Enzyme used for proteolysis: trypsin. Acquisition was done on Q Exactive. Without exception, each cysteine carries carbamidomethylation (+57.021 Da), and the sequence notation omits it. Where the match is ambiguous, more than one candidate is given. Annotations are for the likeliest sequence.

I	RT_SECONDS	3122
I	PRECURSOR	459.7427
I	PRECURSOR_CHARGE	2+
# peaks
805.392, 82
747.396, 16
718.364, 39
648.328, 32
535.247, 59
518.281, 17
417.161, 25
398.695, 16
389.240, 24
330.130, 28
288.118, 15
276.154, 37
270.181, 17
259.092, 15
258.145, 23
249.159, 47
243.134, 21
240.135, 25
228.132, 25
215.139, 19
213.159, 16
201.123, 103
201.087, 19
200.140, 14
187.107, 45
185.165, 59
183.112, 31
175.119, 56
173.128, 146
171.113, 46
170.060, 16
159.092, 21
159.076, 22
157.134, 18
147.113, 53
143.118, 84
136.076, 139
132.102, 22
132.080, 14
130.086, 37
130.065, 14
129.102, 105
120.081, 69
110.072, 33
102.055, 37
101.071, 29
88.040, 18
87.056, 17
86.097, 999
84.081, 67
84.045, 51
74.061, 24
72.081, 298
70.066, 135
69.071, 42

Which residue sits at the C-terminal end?
Lysine [K].

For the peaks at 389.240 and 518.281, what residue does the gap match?
gap=129.041; residue=glutamate (E); residue mass=129.043

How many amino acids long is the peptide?
Its length is 8 residues.

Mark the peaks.
- 147.113: y1
- 276.154: y2
- 389.240: y3
- 518.281: y4
- 718.364: y6
- 805.392: y7
- 201.123: b2
- 129.102: y1-H2O
- 130.086: y1-NH3
- 258.145: y2-H2O
- 183.112: b2-H2O
- 173.128: a2
- 159.076: internal-SA
- 201.087: internal-AE
- 215.139: internal-EL-CO
- 243.134: internal-EL
- 259.092: internal-EE
- 288.118: internal-SAE
- 330.130: internal-AEE
- 417.161: internal-SAEE
- 84.045: imm E-H2O
- 84.081: imm K-NH3
- 86.097: imm L/I
- 102.055: imm E

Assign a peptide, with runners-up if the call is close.
  ISAEELEK | near certain

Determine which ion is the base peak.
For m/z 86.097, the assignment is imm L/I: the immonium ion of leucine or isoleucine.

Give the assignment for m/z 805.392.
The ion y7 gives the peak at m/z 805.392; it corresponds to the last 7 residues (SAEELEK), charge 1+.